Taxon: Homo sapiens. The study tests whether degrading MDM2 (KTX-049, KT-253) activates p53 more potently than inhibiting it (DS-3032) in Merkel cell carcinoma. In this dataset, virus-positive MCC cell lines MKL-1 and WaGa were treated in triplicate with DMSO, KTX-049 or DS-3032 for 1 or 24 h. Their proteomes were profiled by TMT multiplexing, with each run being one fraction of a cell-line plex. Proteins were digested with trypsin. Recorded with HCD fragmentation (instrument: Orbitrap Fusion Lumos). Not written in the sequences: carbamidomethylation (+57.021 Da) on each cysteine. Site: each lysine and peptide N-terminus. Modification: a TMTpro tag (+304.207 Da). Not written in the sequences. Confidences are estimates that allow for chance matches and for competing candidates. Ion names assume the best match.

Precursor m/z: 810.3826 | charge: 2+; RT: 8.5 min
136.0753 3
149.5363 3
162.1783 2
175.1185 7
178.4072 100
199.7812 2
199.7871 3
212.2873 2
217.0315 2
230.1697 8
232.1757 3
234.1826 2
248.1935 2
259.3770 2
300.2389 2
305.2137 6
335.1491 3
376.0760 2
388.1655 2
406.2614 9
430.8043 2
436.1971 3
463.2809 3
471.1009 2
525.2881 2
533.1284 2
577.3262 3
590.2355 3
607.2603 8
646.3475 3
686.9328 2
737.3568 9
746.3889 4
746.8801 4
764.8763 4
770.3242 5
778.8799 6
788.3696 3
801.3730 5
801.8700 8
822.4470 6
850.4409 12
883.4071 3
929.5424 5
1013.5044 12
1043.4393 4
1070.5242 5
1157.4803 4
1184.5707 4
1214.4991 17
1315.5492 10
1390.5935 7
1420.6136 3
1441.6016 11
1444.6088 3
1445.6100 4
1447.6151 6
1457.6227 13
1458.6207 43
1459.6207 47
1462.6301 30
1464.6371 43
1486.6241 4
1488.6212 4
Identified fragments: 136.0753: Y immonium; 175.1185: y1; 305.2137: whole tag; 335.1491: y2; 388.1655: internal-NCL; 406.2614: b1; 436.1971: y3; 463.2809: b2; 577.3262: b3; 590.2355: y5-17; 607.2603: y5; 737.3568: b4; 770.3242: y6; 801.3730: precursor-18(2+); 801.8700: precursor-17(2+); 822.4470: a5; 850.4409: b5; 883.4071: y7; 1013.5044: b6; 1043.4393: y8; 1070.5242: b7; 1157.4803: y9; 1184.5707: b8; 1214.4991: y10
Ranking:
* TGNCLYGNTCR [high]
Chemical formula: C59[13C]7H107N19[15N]2O22S2 | Precursor mass error: -0.6 ppm | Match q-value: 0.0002 | Protein: Zinc finger CCCH domain-containing protein 13 (ZC3H13, Q5T200) | Location: 48-58 | Precursor neutral mass: 1618.751 Da | Order not fixed by the main ion series: none